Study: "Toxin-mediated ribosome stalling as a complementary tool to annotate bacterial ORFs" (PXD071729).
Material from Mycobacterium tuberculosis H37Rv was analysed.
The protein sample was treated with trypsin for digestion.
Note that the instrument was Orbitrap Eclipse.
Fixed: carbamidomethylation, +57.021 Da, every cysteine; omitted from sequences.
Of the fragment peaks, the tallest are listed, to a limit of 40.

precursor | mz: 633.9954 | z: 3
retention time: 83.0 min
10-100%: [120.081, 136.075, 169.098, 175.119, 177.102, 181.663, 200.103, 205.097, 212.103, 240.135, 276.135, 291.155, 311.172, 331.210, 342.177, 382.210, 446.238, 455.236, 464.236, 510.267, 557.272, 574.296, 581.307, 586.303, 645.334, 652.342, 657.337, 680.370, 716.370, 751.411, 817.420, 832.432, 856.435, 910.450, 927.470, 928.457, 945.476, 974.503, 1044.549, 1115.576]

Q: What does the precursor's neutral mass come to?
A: Take the m/z, subtract 1.00728, multiply what remains by 3, and you get 1898.964 Da.

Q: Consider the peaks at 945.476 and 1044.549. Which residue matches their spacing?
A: Taking the difference yields 99.073, in agreement with valine (V), residue mass 99.068.

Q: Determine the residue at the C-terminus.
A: R = arginine.

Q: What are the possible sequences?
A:
  GFAPAAAAQAVQTAAQN[Deamidated]GVR (confidence 0.99)

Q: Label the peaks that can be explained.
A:
y1	175.119
y3	331.210
y4	446.238
y5	574.296
y6	645.334
y7	716.370
y8	817.420
y9	945.476
y10	1044.549
y11	1115.576
b2	205.097
b3	276.135
b7	586.303
b8	657.337
b10	856.435
y5-NH3	557.272
y9-H2O	927.470
y9-NH3	928.457
y9-H2O²⁺	464.236
a2	177.102
internal AP	169.098
internal AQ	200.103
internal APA	240.135
internal APAA	311.172
internal AAAQ	342.177
internal PAAAA	382.210
internal PAAAAQ	510.267
imm F	120.081